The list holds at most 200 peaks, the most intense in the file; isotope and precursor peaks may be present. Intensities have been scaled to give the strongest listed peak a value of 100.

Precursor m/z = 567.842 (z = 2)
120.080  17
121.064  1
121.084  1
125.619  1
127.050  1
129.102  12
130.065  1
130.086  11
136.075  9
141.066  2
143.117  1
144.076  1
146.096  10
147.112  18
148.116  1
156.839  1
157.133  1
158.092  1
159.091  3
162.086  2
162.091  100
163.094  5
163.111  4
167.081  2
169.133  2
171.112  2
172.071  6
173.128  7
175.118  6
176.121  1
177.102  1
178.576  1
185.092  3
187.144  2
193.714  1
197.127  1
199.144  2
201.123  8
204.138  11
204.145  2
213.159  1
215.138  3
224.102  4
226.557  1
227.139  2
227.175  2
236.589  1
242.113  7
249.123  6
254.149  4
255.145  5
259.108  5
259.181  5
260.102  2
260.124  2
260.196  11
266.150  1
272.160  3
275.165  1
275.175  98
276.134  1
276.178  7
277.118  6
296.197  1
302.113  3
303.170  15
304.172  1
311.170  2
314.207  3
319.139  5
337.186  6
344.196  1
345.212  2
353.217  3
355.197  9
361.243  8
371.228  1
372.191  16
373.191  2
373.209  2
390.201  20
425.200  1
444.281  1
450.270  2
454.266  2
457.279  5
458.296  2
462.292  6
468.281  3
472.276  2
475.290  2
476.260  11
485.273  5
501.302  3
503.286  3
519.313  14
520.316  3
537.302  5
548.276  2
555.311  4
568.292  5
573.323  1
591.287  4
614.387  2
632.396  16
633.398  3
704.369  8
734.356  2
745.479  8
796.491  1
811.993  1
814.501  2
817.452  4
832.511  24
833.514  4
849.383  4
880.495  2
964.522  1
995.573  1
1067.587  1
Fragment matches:
y1 +K: 147.112
y2 +L: 260.196
y3 +T: 361.243
y4 +T: 462.292
y5 +G: 519.313
y6 +L: 632.396
y7 +I: 745.479
y8 +S: 832.511
y9 +Y: 995.573
b2 +(+26)-LY: 303.170
b3 +S: 390.201
b4 +I: 503.286
y1-H2O: 129.102
y1-NH3: 130.086
y4-H2O: 444.281
y5-H2O: 501.302
y6-H2O: 614.387
y8-H2O: 814.501
b3-H2O: 372.191
b4-H2O: 485.273
a2: 275.175
a4: 475.290
LG-CO internal: 143.117
LG internal: 171.112
SI-CO internal: 173.128
TL-CO internal: 187.144
TL-H2O internal: 197.127
SI internal: 201.123
TL internal: 215.138
IL internal: 227.175
GTT-H2O internal: 242.113
LGT-H2O internal: 254.149
GTT internal: 260.124
LGT internal: 272.160
SIL-H2O internal: 296.197
SIL internal: 314.207
SILG internal: 371.228
LGTT internal: 373.209
immonium Y: 136.075
y1 isotope: 148.116
a2 isotope: 276.178
b2 isotope: 304.172
b3-H2O isotope: 373.191
y5 isotope: 520.316
y6 isotope: 633.398
y8 isotope: 833.514
Possible identities:
1) (+26)-LYSILGTTLK: 0.85
Modifications: an acetaldehyde adduct on the N-terminus
Calculated monoisotopic mass: 1133.6696 Da
Bond coverage: 9 of 9
Protein match: WD repeat-containing protein 1 (WDR1, O75083)
Location: 471-480
Taxon: Homo sapiens
Observed mass: 1133.669 Da
Residues the ladder does not order: none

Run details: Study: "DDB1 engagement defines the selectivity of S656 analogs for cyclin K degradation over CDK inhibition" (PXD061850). This one is from Homo sapiens. Conditions of this sample: strain: OCI-AML5; material: cells. The peptides come from proteins digested with trypsin. Acquired on Q Exactive HF with HCD.